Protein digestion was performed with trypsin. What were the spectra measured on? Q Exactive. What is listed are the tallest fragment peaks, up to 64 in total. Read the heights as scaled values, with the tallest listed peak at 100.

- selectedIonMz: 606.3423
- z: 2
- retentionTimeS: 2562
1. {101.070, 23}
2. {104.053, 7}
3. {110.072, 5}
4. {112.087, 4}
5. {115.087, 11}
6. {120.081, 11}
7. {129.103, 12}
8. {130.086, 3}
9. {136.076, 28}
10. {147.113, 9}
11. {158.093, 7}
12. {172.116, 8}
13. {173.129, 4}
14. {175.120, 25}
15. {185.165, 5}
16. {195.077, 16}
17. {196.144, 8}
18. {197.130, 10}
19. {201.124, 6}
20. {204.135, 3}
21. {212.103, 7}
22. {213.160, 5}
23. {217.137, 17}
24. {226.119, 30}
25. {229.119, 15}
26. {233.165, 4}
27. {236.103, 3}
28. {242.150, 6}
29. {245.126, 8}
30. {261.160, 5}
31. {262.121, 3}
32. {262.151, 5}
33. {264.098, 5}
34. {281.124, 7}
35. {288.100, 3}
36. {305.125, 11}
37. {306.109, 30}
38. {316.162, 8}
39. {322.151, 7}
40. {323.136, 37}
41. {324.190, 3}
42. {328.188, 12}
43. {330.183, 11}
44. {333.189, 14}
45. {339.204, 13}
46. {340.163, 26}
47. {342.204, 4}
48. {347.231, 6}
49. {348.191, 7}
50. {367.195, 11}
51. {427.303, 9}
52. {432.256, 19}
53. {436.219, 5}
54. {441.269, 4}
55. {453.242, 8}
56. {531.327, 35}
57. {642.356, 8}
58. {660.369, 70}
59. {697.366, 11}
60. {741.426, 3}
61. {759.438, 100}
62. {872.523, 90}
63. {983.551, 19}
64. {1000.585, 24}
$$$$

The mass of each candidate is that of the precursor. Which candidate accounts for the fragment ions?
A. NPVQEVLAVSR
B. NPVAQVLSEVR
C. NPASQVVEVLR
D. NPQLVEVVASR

Answer D: NPQLVEVVASR. b and y ions that find a matching peak: 5 for A, 3 for B, 3 for C and 12 for D.

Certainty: 99%
Annotated peaks: 759.44 -> y7, 872.52 -> y8, 660.37 -> y6, 323.14 -> b3-NH3, 531.33 -> y5, 226.12 -> int PQ, 340.16 -> b3, 175.12 -> y1, 1000.59 -> y9, 101.07 -> imm. Q, 983.55 -> y9-NH3, 432.26 -> y4, 195.08 -> b2-NH3, 229.12 -> int VE, 333.19 -> y3, 339.20 -> int PQL, 328.19 -> int VEV, 642.36 -> y6-H2O, 316.16 -> y3-NH3, 245.13 -> y2-NH3, 453.24 -> b4, 212.10 -> b2, 322.15 -> b3-H2O, 158.09 -> y1-NH3, 242.15 -> int QL, 201.12 -> int VE-CO, 436.22 -> b4-NH3, 213.16 -> int LV, 262.15 -> y2, 185.17 -> int LV-CO, 342.20 -> int LVE, 112.09 -> imm. R-NH3, 441.27 -> int LVEV, 741.43 -> y7-H2O, 324.19 -> int LVE-H2O